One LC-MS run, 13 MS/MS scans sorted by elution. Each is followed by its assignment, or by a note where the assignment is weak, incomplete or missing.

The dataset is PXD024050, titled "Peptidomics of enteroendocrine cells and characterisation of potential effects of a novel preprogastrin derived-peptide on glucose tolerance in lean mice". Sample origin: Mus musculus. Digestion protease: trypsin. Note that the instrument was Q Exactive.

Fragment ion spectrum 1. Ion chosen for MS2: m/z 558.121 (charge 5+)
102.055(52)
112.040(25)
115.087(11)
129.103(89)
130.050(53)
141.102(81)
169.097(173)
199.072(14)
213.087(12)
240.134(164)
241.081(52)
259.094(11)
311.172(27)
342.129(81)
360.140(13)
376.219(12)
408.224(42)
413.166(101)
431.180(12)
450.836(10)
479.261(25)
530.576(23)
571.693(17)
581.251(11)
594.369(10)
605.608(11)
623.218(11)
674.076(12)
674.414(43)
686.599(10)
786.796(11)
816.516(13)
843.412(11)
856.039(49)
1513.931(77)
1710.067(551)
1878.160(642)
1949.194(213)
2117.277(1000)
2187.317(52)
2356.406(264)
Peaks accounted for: none
Best hit: no reliable match
Measured neutral mass: 2785.569 Da

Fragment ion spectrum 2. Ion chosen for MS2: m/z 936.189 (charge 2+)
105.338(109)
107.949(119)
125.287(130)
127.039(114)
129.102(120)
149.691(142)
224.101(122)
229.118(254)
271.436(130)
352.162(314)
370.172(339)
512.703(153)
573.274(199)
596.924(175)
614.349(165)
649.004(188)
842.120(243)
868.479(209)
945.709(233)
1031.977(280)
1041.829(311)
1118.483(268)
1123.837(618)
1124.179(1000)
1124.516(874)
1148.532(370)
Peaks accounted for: none
Best hit: no peptide assigned
Measured neutral mass: 1870.363 Da

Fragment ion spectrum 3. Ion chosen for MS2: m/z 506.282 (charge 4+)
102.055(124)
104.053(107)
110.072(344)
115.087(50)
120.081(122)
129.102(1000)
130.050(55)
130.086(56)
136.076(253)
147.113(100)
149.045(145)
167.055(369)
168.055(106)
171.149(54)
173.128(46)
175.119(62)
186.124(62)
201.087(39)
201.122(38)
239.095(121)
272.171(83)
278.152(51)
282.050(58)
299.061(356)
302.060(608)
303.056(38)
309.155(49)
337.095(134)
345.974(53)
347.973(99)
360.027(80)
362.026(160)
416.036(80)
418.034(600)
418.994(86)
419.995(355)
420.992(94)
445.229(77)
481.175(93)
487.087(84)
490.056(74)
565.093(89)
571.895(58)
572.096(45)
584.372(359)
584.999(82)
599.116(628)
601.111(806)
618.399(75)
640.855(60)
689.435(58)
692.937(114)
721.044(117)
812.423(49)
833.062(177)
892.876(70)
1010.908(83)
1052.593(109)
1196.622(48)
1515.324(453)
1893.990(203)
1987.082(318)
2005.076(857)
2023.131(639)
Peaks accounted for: 147.11 y1 +K, 278.15 y2 +M, 618.40 y5 +VLK, 689.44 y6 +A, 1052.59 y9 +PEH, 640.86 y11^2 +DL, 1893.99 y17, 1196.62 b11, 445.23 b12^3 +H, 129.10 y1-H2O, 130.09 y1-NH3, 102.06 immonium E, 104.05 immonium M, 110.07 immonium H
Best hit: KAEVEGKDLPEHAVLKMK - fairly confident, 90%
Bonds covered: 8 of 17
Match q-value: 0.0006
Protein's organism: Mus musculus
Measured neutral mass: 2021.099 Da

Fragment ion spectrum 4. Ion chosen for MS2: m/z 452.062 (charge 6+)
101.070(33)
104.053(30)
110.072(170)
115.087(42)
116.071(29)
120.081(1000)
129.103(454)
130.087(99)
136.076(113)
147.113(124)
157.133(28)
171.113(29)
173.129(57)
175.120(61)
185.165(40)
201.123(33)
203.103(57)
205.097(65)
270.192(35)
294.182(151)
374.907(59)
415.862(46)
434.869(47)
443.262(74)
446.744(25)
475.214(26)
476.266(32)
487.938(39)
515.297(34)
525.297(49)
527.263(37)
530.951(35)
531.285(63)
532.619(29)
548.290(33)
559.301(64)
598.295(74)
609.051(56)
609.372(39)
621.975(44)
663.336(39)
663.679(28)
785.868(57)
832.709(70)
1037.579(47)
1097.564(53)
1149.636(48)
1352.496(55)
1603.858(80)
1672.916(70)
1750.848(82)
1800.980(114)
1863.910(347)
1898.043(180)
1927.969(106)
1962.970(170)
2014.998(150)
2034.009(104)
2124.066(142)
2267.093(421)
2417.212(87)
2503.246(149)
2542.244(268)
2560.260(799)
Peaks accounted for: 147.11 y1 +K, 294.18 y2 +F, 1863.91 y15, 621.98 y15^3, 1962.97 y16 +V, 2034.01 y17 +A, 2503.25 y21, 2560.26 y22 +G, 205.10 b2 +FG, 129.10 y1-H2O, 130.09 y1-NH3, 2542.24 y22-H2O, 171.11 internal AV, 101.07 immonium Q, 110.07 immonium H, 120.08 immonium F, 136.08 immonium Y
Best hit: FGSRPEAVIQSRYPRSENSHDFK - fairly confident, 90%
Bonds covered: 7 of 22
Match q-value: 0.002
Protein's organism: Mus musculus
Measured neutral mass: 2706.328 Da

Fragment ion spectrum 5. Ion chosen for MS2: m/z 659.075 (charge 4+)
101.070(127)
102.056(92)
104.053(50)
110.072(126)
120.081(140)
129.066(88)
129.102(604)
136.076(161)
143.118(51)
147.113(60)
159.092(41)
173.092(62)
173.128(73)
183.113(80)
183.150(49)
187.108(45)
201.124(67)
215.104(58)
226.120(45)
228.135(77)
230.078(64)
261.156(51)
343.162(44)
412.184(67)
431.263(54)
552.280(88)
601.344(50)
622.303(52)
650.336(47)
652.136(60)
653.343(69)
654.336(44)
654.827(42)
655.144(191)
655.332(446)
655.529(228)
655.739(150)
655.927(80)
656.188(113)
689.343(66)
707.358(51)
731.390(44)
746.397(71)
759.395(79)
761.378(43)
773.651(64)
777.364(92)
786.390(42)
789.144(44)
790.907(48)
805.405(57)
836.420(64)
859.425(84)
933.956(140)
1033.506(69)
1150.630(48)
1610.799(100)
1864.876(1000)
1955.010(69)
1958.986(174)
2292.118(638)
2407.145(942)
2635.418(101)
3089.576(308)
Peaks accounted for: 147.11 y1 +K, 746.40 y6, 622.30 y11^2, 129.10 y1-H2O, 226.12 b2-H2O, 654.83 precursor-NH3^4, 101.07 immonium Q, 102.06 immonium E, 104.05 immonium M, 159.09 immonium W
Best hit: KDKMDWLDSLTGSAQNPLIDEEK - tentative, 40%; or QAGVVAEEYC[Carbamidomethyl]NTLNRPDERQRK - doubtful, 5%
More than one peptide fits the precursor and some of the fragments.
Measured neutral mass: 2632.271 Da

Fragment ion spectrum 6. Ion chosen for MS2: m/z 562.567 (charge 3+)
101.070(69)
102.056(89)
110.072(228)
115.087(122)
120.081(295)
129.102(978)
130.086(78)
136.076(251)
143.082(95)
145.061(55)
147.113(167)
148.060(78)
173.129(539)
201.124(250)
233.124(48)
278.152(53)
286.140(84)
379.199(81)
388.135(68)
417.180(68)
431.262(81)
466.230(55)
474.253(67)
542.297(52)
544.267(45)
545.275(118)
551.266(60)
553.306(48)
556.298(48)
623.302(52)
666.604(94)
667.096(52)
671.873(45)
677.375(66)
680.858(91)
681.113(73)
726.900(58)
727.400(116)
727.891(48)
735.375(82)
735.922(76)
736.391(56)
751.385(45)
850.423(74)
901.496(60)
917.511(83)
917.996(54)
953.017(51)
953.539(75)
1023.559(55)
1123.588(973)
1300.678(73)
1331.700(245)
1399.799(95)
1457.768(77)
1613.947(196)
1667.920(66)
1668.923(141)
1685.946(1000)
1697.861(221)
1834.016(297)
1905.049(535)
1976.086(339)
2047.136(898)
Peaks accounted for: none
Best hit: unassigned
Measured neutral mass: 1684.679 Da

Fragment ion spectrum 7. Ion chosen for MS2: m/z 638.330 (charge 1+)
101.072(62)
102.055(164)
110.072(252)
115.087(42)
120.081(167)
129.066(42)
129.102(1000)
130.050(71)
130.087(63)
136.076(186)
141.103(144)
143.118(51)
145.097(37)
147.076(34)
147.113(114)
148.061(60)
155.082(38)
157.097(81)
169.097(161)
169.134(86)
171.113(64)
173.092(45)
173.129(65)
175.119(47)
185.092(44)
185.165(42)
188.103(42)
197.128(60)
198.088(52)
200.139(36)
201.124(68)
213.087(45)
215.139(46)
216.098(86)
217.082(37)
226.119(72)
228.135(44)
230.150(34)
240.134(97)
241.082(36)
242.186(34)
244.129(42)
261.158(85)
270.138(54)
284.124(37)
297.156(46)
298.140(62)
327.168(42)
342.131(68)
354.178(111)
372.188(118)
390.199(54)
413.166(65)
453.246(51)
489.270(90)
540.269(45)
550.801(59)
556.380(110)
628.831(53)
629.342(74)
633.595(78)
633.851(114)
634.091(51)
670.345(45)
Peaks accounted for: 129.07 b2 +AG, 226.12 b3 +P, 102.06 y1-H2O, 201.12 y2-H2O, 101.07 a2, 110.07 immonium H
Best hit: AGPGHVT - tentative, 50%
Measured neutral mass: 637.323 Da

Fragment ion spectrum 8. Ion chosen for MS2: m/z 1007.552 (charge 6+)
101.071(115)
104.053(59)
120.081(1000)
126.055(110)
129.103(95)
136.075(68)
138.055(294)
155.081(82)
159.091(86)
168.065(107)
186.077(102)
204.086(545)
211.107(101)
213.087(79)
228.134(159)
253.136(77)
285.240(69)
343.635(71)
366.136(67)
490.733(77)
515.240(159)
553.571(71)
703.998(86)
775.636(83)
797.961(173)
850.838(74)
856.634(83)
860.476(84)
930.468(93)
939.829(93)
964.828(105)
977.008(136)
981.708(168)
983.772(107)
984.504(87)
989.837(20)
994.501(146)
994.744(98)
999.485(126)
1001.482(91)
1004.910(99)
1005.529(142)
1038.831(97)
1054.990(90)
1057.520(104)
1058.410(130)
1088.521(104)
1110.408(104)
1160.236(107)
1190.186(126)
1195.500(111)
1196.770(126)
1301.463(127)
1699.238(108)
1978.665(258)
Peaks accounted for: none
Best hit: unidentified
Measured neutral mass: 6039.268 Da

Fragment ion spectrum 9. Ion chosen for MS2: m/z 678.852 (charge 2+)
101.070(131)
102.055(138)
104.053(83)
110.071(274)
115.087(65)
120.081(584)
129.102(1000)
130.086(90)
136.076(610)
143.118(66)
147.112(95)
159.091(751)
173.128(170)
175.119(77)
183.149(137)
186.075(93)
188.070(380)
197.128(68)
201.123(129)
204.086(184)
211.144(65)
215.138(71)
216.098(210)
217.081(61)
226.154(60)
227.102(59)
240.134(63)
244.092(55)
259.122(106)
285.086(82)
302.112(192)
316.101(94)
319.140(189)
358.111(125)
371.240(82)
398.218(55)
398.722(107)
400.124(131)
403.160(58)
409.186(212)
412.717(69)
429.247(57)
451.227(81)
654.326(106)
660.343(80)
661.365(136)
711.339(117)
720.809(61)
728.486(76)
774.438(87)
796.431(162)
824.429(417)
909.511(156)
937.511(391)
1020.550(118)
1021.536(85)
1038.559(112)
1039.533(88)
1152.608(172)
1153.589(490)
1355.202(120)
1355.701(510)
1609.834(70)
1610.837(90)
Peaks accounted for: none
Best hit: no peptide assigned
Measured neutral mass: 1355.689 Da

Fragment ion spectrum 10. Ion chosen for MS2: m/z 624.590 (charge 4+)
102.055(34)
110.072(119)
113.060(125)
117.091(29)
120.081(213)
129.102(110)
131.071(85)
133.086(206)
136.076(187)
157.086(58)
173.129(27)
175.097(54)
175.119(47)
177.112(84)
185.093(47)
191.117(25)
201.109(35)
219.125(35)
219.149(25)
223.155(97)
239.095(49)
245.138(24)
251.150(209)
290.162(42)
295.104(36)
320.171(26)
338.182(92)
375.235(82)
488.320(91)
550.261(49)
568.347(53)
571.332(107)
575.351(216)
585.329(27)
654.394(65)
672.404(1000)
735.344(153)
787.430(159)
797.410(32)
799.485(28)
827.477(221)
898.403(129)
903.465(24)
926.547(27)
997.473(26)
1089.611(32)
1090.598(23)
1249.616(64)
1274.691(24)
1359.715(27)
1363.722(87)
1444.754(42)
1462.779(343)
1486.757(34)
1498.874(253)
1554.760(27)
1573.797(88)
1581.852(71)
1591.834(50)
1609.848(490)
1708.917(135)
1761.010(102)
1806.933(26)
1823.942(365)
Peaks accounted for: 175.12 y1 +R, 375.24 y3 +TV, 488.32 y4 +L, 575.35 y5 +S, 672.40 y6 +P, 787.43 y7 +D, 1498.87 y13, 1761.01 y15 +YV, 251.15 b2 +HL, 338.18 b3 +S, 550.26 b5 +PD, 735.34 b7 +GQ, 898.40 b8 +Y, 997.47 b9 +V, 1363.72 b12 +PRI, 1462.78 b13 +V, 1609.85 b14 +F, 1708.92 b15 +V, 1823.94 b16 +D, 654.39 y6-H2O, 320.17 b3-H2O, 1591.83 b14-H2O, 903.47 b16-H2O^2, 223.16 a2, 1581.85 a14, 185.09 internal SP, 110.07 immonium H, 120.08 immonium F, 136.08 immonium Y
Best hit: HLSPDGQYVPRIVFVDPSLTVR - confident, 99%
Bonds covered: 15 of 21
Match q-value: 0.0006
Protein's organism: Mus musculus
Measured neutral mass: 2494.331 Da

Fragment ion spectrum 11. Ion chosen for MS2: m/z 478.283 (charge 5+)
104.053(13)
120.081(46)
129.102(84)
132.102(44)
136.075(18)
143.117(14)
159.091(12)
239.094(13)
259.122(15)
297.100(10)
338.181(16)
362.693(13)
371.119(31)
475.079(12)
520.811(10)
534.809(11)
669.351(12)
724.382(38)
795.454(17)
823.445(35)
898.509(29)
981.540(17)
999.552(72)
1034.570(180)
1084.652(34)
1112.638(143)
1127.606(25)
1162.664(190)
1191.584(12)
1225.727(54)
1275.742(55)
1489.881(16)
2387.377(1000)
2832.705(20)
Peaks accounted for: none
Best hit: not identified
Measured neutral mass: 2386.379 Da

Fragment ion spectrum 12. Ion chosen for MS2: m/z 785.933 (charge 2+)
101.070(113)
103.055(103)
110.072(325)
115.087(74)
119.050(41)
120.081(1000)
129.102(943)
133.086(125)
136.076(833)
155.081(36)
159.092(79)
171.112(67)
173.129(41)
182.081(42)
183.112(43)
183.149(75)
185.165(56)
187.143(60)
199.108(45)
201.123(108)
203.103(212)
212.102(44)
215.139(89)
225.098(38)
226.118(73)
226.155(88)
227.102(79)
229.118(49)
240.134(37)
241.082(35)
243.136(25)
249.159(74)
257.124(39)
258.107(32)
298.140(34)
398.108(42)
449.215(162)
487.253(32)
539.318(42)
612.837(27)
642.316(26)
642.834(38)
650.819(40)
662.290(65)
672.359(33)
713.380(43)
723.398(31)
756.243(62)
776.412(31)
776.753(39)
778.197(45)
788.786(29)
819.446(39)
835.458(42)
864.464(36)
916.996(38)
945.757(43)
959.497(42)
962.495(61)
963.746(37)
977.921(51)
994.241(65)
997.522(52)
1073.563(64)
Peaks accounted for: none
Best hit: unassigned
Measured neutral mass: 1569.851 Da

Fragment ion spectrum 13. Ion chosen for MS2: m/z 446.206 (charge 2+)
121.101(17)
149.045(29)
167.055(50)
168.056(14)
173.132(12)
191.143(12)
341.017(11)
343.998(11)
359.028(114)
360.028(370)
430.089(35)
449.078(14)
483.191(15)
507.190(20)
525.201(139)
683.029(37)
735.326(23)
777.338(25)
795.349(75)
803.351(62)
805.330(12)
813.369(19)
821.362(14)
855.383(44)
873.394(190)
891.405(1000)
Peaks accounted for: none
Best hit: unassigned
Measured neutral mass: 890.397 Da